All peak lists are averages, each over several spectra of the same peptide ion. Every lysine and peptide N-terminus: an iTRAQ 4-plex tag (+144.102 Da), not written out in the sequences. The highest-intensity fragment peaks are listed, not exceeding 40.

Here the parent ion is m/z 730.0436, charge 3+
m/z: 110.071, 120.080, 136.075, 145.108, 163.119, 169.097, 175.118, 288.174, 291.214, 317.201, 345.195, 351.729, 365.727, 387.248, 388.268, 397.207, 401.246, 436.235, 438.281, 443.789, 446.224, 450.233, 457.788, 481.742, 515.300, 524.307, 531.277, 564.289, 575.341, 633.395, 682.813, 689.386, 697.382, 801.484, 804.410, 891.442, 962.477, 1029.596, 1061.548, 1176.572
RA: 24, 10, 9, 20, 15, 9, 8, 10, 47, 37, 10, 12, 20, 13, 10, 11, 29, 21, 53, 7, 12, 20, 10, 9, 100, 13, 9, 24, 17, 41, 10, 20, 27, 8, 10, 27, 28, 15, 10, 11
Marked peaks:
291.214 → y1 +K
438.281 → y2 +F
575.341 → y3 +H
288.174 → y3(2+)
689.386 → y4 +N
345.195 → y4(2+)
804.410 → y5 +D
891.442 → y6 +S
446.224 → y6(2+)
962.477 → y7 +A
481.742 → y7(2+)
1061.548 → y8 +V
531.277 → y8(2+)
1176.572 → y9 +D
450.233 → b5(2+)
564.289 → b7(2+) +LD
633.395 → b3-H3PO4
317.201 → b3-H3PO4(2+)
365.727 → b4-H3PO4(2+)
801.484 → b5-H3PO4
401.246 → b5-H3PO4(2+)
457.788 → b6-H3PO4(2+)
1029.596 → b7-H3PO4
515.300 → b7-H3PO4(2+)
697.382 → p-H3PO4(3+)
169.097 → internal-PA
397.207 → internal-PALD
110.071 → imm(H)
120.080 → imm(F)
145.108 → whole tag
Call: KFS(+79.97)PALDVASDNHFK
Reliability: high, 99%
Modified residues: phosphorylation on S3
Calculated monoisotopic mass: 2187.1091 Da
Share of listed intensity explained: 85%
Source protein: Elongin-A (Eloa, Q8CB77)
Residues: 307-321
Protein's organism: Mus musculus

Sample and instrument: Sample species: Mus musculus. The fragments were produced by HCD.